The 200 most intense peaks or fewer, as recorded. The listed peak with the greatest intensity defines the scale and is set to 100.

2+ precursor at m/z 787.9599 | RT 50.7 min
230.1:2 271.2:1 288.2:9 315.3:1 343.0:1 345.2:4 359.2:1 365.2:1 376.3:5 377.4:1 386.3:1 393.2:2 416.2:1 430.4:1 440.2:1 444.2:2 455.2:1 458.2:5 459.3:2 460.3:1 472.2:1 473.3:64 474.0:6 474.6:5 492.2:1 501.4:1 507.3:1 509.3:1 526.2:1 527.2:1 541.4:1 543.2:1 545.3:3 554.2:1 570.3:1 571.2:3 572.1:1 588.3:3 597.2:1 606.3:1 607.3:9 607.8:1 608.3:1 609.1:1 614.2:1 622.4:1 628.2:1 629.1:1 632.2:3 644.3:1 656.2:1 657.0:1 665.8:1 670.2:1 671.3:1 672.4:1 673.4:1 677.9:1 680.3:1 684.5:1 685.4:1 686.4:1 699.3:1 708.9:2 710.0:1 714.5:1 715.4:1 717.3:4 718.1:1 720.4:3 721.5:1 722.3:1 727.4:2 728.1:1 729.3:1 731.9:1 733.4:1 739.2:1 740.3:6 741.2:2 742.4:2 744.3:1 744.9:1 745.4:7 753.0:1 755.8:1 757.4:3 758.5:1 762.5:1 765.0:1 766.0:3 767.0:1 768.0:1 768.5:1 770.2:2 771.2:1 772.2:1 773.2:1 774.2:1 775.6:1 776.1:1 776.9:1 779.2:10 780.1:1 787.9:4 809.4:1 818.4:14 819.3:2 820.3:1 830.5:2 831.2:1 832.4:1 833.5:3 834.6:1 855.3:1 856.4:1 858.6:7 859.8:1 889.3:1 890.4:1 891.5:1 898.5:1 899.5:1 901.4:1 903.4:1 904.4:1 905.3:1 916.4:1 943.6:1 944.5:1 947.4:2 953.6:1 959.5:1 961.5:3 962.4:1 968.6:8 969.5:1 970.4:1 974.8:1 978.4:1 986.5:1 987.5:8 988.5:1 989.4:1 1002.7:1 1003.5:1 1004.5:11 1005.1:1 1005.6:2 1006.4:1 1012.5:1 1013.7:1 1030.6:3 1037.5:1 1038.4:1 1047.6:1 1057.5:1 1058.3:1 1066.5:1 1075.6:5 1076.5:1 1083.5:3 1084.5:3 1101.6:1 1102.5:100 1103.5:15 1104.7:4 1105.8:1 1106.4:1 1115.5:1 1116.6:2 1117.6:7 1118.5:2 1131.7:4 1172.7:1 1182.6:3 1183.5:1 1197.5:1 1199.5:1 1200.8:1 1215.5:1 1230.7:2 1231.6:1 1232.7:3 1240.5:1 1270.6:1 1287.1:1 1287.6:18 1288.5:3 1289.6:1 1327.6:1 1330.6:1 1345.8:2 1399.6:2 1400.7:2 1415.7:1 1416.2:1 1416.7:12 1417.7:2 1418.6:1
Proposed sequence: (+229.16)-DVTSLLEDPK(+229.16) (prob. 0.99)
Monoisotopic mass: 1573.8969 Da | Mass error: +5.3 ppm | Matched intensity: 48% | Cleavages seen: 9 of 9 | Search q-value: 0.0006 | Neutral mass: 1573.905 Da | Stretches of unproven order: none
Peaks accounted for: 345.2 b1, 376.3 y1, 377.4 y1 iso1, 444.2 b2, 473.3 y2, 545.3 b3, 588.3 y3, 607.3 y9-H2O^2 or y9-NH3^2, 632.2 b4, 717.3 y4, 745.4 b5, 779.2 parent-H2O^2, 830.5 y5, 858.6 b6, 987.5 b7, 988.5 b7 iso1, 1030.6 y7, 1102.5 b8, 1103.5 b8 iso1, 1131.7 y8

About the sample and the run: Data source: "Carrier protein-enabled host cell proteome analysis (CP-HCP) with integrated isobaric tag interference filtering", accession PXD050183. The sample was taken from Escherichia coli. The enzyme used for digestion was trypsin. Recorded with CID fragmentation (instrument: Orbitrap Fusion). Fragment masses are of low resolution, good to about 0.5 m/z.